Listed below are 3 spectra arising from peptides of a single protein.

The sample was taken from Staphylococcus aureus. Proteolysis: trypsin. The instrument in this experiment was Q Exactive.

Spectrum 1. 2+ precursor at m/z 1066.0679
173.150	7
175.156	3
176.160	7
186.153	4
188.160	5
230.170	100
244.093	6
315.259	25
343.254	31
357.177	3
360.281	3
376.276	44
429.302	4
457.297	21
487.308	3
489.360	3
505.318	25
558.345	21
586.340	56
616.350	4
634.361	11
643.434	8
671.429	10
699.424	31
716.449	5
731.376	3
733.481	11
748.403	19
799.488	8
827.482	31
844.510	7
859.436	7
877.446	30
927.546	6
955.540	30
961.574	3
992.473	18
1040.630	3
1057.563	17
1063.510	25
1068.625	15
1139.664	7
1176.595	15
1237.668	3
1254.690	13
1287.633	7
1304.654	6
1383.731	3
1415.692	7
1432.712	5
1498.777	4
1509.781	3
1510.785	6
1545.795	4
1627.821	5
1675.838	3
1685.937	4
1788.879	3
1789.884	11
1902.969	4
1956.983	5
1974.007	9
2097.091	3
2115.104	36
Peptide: (tmt)-INELQQLADENEEK(tmt)
Est. probability: 0.99
Other contenders: -
Assignments:
376.28  y1
505.32  y2
634.36  y3
748.40  y4
877.45  y5
992.47  y6
1063.51  y7
1176.60  y8
1304.65  y9
1432.71  y10
1545.80  y11
1788.88  y13
343.25  b1
457.30  b2
586.34  b3
699.42  b4
827.48  b5
955.54  b6
1068.63  b7
1139.66  b8
1254.69  b9
1383.73  b10
487.31  y2-18
616.35  y3-18
731.38  y4-17
859.44  y5-18
1287.63  y9-17
1415.69  y10-17
1237.67  b9-17
315.26  a1
429.30  a2
558.35  a3
671.43  a4
799.49  a5
927.55  a6
1040.63  a7
1057.56  p-17(2+)
244.09  internal NE
357.18  internal NEL
230.17  intact tag

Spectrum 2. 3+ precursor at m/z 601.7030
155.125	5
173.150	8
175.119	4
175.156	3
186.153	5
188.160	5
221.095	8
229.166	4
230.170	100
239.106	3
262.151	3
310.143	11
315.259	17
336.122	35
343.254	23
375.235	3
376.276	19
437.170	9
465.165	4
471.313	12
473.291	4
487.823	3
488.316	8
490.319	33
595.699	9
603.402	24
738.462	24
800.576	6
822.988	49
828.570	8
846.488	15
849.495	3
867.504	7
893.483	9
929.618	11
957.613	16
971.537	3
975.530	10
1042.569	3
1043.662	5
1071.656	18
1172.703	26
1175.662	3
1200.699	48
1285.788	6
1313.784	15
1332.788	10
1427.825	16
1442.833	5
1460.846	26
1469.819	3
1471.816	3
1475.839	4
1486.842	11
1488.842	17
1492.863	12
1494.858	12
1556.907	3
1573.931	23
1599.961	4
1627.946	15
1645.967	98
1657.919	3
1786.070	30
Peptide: (tmt)-IQK(tmt)ENEINK(tmt)
Est. probability: 0.99
Other contenders: -
Assignments:
376.28  y1
490.32  y2
603.40  y3
846.49  y5
975.53  y6
1332.79  y7
1460.85  y8
343.25  b1
471.31  b2
828.57  b3
957.61  b4
1071.66  b5
1200.70  b6
1313.78  b7
1427.83  b8
473.29  y2-17
1442.83  y8-18
315.26  a1
800.58  a3
929.62  a4
1043.66  a5
1172.70  a6
1285.79  a7
595.70  p-18(3+)
230.17  intact tag

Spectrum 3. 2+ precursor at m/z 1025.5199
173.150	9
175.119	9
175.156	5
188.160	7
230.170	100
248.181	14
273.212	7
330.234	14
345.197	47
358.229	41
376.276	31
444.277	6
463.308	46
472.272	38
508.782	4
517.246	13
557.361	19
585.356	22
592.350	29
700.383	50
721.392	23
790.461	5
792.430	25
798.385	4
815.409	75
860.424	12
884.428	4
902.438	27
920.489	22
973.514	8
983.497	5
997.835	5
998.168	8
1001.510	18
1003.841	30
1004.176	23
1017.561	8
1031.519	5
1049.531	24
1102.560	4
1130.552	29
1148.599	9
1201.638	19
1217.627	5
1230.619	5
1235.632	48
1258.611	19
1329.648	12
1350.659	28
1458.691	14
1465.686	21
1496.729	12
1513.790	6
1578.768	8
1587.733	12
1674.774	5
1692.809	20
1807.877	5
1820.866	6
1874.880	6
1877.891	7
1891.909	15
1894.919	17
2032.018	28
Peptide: (tmt)-QNIDDSVEQAEESK(tmt)
Est. probability: 0.99
Other contenders: -
Assignments:
376.28  y1
463.31  y2
592.35  y3
721.39  y4
792.43  y5
920.49  y6
1049.53  y7
1148.60  y8
1235.63  y9
1350.66  y10
1465.69  y11
1578.77  y12
1692.81  y13
358.23  b1
472.27  b2
585.36  b3
700.38  b4
815.41  b5
902.44  b6
1001.51  b7
1130.55  b8
1258.61  b9
1329.65  b10
1458.69  b11
1587.73  b12
1674.77  b13
1031.52  y7-18
1217.63  y9-18
798.39  b5-17
884.43  b6-18
983.50  b7-18
330.23  a1
444.28  a2
557.36  a3
973.51  a7
1102.56  a8
1230.62  a9
230.17  intact tag

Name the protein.
Protein GrpE (grpE, P63191).

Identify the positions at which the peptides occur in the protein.
QNIDDSVEQAEESK (23-36), INELQQLADENEEK (63-76), IQKENEINK (91-99).

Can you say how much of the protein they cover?
18% of the sequence (37 out of 208 residues).